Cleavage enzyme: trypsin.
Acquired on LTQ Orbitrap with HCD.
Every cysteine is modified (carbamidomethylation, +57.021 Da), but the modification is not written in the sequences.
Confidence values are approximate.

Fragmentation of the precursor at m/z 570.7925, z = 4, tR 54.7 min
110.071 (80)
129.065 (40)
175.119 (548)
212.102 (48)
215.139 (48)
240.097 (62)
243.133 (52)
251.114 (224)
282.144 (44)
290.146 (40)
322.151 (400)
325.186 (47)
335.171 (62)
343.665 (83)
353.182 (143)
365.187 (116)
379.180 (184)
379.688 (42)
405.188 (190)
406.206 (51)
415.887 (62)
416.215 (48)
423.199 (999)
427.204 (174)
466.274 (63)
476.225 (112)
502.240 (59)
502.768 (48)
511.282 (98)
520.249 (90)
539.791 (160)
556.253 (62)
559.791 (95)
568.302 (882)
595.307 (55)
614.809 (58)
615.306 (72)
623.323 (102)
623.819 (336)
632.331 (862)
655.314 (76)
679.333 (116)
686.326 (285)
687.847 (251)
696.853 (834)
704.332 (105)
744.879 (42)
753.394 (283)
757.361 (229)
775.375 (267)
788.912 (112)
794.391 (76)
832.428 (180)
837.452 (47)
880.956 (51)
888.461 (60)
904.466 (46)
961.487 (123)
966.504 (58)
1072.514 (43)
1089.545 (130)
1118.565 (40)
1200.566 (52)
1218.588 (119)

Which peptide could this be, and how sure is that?
(ac)-AHATPPSALEQGGPIRVEHDR
Probability: 99%

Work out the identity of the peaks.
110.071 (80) [Imm-H]
129.065 (40) [?]
175.119 (548) [y1]
212.102 (48) [b4(2+)]
215.139 (48) [internal-LE-28]
240.097 (62) [?]
243.133 (52) [internal-LE]
251.114 (224) [b2]
282.144 (44) [internal-PPS]
290.146 (40) [y2]
322.151 (400) [b3]
325.186 (47) [internal-GGPI]
335.171 (62) [?]
343.665 (83) [b7-18(2+)]
353.182 (143) [internal-PPSA]
365.187 (116) [?]
379.180 (184) [?]
379.688 (42) [?]
405.188 (190) [b4-18]
406.206 (51) [?]
415.887 (62) [?]
416.215 (48) [?]
423.199 (999) [b4]
427.204 (174) [y3]
466.274 (63) [?]
476.225 (112) [?]
502.240 (59) [b5-18]
502.768 (48) [y8-17(2+)]
511.282 (98) [y8(2+)]
520.249 (90) [b5]
539.791 (160) [y9(2+)]
556.253 (62) [?]
559.791 (95) [y10-17(2+)]
568.302 (882) [y10(2+)]
595.307 (55) [internal-PPSALE]
614.809 (58) [?]
615.306 (72) [?]
623.323 (102) [y11-18(2+)]
623.819 (336) [y11-17(2+)]
632.331 (862) [y11(2+)]
655.314 (76) [y5]
679.333 (116) [?]
686.326 (285) [b7-18]
687.847 (251) [y12-18(2+)]
696.853 (834) [y12(2+)]
704.332 (105) [b7]
744.879 (42) [y13-17(2+)]
753.394 (283) [y13(2+)]
757.361 (229) [b8-18]
775.375 (267) [b8]
788.912 (112) [y14(2+)]
794.391 (76) [y6-17]
832.428 (180) [y15(2+)]
837.452 (47) [?]
880.956 (51) [y16(2+)]
888.461 (60) [b9]
904.466 (46) [?]
961.487 (123) [?]
966.504 (58) [?]
1072.514 (43) [?]
1089.545 (130) [?]
1118.565 (40) [y10-17]
1200.566 (52) [?]
1218.588 (119) [?]

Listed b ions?
b2, b3, b4, b5, b7, b8 and b9.